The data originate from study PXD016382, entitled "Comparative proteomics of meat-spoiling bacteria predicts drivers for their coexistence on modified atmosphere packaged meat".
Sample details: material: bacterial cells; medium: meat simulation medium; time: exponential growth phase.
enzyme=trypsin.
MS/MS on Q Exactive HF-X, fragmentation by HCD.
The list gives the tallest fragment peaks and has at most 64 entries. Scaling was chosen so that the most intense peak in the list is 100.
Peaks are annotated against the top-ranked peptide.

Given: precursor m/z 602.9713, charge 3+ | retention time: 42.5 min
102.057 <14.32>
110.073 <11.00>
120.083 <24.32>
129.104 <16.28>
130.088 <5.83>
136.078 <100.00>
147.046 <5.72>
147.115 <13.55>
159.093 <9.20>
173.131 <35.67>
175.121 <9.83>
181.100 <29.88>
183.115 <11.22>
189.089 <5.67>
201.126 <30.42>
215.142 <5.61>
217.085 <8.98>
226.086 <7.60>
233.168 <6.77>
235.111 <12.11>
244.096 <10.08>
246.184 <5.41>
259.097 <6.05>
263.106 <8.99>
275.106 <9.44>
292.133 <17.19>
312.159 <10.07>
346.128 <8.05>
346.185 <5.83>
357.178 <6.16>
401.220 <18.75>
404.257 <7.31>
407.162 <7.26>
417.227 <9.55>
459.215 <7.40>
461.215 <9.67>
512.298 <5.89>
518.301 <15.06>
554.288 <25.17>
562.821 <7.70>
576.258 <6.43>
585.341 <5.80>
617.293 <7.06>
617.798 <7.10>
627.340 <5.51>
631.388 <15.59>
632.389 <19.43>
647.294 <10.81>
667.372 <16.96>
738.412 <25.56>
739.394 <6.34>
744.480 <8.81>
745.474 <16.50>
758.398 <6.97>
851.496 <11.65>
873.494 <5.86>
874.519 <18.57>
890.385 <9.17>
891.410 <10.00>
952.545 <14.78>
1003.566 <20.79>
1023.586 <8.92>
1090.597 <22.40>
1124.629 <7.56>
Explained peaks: 175.121 -> y1 | 417.227 -> y4 | 554.288 -> y5 | 667.372 -> y6 | 738.412 -> y7 | 851.496 -> y8 | 952.545 -> y9 | 1023.586 -> y10 | 512.298 -> y10 2+ | 1124.629 -> y11 | 562.821 -> y11 2+ | 627.340 -> y12 2+ | 758.398 -> y14 2+ | 292.133 -> b2 | 407.162 -> b3 | 275.106 -> b2-NH3 | 102.057 -> immonium E | 110.073 -> immonium H | 120.083 -> immonium F | 136.078 -> immonium Y
Rank 1: YQDFETATLAIHNGAR [0.99]
Formula: C79H119N23O26
Precursor error: +12.4 ppm
Intensity explained: 40%
Order taken from the database: Y1-Q2, N13-A15
Further peaks fit a co-eluting peptide: LSEELLNGTVK, charge 2, m/z 601.84; its peaks: 147.115 -> y1 | 201.126 -> b2 | 246.184 -> y2 | 404.257 -> y4 | 459.215 -> b4 | 518.301 -> y5 | 631.388 -> y6